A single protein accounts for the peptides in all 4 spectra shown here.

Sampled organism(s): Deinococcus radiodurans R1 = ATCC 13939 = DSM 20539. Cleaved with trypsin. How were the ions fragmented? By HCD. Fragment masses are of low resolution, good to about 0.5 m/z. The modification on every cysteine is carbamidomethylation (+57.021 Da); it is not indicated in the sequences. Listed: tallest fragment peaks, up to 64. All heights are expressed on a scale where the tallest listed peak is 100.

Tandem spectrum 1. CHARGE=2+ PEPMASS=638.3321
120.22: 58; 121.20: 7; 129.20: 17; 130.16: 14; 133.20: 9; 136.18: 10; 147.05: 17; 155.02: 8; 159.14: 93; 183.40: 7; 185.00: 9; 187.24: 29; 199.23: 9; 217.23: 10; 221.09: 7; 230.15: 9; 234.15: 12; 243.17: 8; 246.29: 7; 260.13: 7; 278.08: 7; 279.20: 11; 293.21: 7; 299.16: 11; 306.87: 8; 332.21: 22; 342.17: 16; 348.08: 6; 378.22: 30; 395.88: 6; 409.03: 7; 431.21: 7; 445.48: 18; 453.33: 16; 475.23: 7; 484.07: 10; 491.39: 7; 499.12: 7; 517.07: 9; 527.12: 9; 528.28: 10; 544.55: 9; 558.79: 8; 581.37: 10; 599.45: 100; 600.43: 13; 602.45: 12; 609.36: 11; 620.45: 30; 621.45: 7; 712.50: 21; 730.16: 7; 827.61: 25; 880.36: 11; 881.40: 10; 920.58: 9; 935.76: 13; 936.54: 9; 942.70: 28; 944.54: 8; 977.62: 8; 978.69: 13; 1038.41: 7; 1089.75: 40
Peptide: SVFDDLPGIGQK - firm
Identified fragments: 120.22 immonium F | 129.20 y1-H2O+ | 147.05 y1+ | 159.14 a2+ | 187.24 b2+ | 332.21 y3+ | 431.21 b4-H2O+ | 445.48 y4+ | 599.45 y6+ | 600.43 y6+ 13C | 712.50 y7+ | 827.61 y8+ | 942.70 y9+ | 944.54 b9+ | 1089.75 y10+

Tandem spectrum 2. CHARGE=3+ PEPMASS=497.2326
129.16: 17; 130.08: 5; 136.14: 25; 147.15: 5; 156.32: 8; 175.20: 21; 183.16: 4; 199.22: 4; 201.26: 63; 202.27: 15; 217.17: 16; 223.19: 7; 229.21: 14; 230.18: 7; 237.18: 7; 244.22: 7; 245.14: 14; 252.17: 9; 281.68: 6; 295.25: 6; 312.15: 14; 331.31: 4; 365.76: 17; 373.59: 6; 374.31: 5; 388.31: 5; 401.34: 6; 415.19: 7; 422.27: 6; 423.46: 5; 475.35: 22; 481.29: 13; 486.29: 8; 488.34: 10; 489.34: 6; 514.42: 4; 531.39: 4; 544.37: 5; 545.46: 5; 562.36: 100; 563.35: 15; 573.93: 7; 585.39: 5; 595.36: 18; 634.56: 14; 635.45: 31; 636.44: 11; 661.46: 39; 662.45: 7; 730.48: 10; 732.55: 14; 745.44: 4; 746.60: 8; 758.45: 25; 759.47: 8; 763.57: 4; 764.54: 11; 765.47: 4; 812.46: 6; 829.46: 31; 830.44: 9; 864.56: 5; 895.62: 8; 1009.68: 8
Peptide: DEVHNYAVSYHR - firm
Identified fragments: 136.14 immonium Y | 175.20 y1+ | 217.17 a2+ | 245.14 b2+ | 295.25 y2-NH3+ | 312.15 y2+ | 415.19 b7++ | 475.35 y3+ | 481.29 b4+ | 544.37 y4-H2O+ | 562.36 y4+ | 563.35 y4+ 13C | 573.93 y9++ | 595.36 b5+ | 661.46 y5+ | 662.45 y5+ 13C | 732.55 y6+ | 758.45 b6+ | 759.47 b6+ 13C | 812.46 b7-NH3+ | 829.46 b7+ | 830.44 b7+ 13C | 895.62 y7+ | 1009.68 y8+

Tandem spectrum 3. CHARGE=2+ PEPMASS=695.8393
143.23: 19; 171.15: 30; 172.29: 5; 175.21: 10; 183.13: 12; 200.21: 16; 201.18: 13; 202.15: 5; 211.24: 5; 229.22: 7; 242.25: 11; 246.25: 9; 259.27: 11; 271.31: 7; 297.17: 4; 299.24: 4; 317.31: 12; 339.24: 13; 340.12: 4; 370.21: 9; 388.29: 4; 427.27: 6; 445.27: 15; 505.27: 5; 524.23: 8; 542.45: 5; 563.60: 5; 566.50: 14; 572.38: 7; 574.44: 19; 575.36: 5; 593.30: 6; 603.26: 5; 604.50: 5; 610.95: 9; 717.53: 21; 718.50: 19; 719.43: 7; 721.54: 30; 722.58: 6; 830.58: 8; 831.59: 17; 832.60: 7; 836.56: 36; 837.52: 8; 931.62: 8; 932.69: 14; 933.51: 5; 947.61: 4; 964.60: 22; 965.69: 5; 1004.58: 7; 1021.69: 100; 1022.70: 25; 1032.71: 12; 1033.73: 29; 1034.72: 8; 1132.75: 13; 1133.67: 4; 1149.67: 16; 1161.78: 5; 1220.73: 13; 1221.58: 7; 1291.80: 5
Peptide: VAAQGQDFEQAAR - firm
Identified fragments: 143.23 a2+ | 171.15 b2+ | 175.21 y1+ | 229.22 y2-NH3+ | 242.25 b3+ | 246.25 y2+ | 299.24 y3-H2O+ | 317.31 y3+ | 370.21 b4+ | 427.27 b5+ | 445.27 y4+ | 566.50 y10-H2O++ | 574.44 y5+ | 610.95 y11++ | 721.54 y6+ | 722.58 y6+ 13C | 836.56 y7+ | 837.52 y7+ 13C | 947.61 y8-NH3+ | 964.60 y8+ | 965.69 y8+ 13C | 1004.58 y9-NH3+ | 1021.69 y9+ | 1022.70 y9+ 13C | 1149.67 y10+ | 1220.73 y11+ | 1221.58 y11+ 13C | 1291.80 y12+

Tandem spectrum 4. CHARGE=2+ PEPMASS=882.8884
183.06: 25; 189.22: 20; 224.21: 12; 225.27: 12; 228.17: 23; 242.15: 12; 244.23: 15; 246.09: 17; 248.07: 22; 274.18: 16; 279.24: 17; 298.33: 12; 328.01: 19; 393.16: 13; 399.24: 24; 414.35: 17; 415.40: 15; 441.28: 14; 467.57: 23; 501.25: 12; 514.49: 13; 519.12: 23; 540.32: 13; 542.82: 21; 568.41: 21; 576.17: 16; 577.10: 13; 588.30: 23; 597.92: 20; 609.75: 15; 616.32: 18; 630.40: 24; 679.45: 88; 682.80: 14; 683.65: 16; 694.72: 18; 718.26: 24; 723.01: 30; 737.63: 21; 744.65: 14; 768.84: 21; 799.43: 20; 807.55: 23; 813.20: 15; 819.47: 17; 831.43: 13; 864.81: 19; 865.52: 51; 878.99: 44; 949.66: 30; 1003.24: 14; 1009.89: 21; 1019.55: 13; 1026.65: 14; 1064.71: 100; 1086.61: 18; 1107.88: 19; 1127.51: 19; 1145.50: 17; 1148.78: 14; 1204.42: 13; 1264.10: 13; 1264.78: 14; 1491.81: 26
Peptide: CLGPCIDAAQPDEYR - firm
Identified fragments: 274.18 b2+ | 467.57 y3+ | 588.30 b5+ | 679.45 y5+ | 718.26 y12++ | 807.55 y6+ | 949.66 y8+ | 1064.71 y9+ | 1086.61 b10+ | 1491.81 y13+

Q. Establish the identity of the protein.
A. UvrABC system protein C (uvrC, Q9RUN0).

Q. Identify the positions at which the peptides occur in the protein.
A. CLGPCIDAAQPDEYR (165-179), VAAQGQDFEQAAR (206-218), DEVHNYAVSYHR (532-543), SVFDDLPGIGQK (553-564).

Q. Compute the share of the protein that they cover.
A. Covered residues: 52/617 (8%).